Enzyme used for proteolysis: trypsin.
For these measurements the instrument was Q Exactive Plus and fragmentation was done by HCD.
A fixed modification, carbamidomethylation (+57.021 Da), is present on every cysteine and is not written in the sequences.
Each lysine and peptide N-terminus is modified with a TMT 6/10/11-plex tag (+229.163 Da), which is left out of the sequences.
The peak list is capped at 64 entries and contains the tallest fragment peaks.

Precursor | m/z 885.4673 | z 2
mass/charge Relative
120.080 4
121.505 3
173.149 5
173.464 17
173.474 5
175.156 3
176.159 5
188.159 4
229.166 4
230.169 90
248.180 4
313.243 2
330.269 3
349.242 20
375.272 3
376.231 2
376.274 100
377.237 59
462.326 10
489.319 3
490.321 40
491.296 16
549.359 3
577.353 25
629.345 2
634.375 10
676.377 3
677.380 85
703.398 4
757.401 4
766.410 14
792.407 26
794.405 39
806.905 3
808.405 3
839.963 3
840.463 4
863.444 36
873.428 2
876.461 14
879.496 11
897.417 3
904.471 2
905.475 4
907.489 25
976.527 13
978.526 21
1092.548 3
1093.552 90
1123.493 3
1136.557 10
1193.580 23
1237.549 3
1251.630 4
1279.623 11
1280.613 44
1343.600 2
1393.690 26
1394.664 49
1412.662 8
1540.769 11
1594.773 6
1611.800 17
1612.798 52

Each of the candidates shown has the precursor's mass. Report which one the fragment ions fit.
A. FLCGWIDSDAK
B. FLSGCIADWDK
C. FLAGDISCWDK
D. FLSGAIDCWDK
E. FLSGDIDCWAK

B

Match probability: 99%
Matched peaks: 376.27 [y1]; 491.30 [y2]; 677.38 [y3]; 792.41 [y4]; 863.44 [y5]; 976.53 [y6]; 1136.56 [y7]; 1193.58 [y8]; 1280.61 [y9]; 1393.69 [y10]; 377.24 [b1]; 490.32 [b2]; 577.35 [b3]; 634.38 [b4]; 794.41 [b5]; 907.49 [b6]; 978.53 [b7]; 1093.55 [b8]; 1279.62 [b9]; 1394.66 [b10]; 349.24 [a1]; 462.33 [a2]; 549.36 [a3]; 766.41 [a5]; 879.50 [a6]; 1251.63 [a9]; 876.46 [precursor-H2O++]; 120.08 [imm(F)]; 230.17 [whole tag]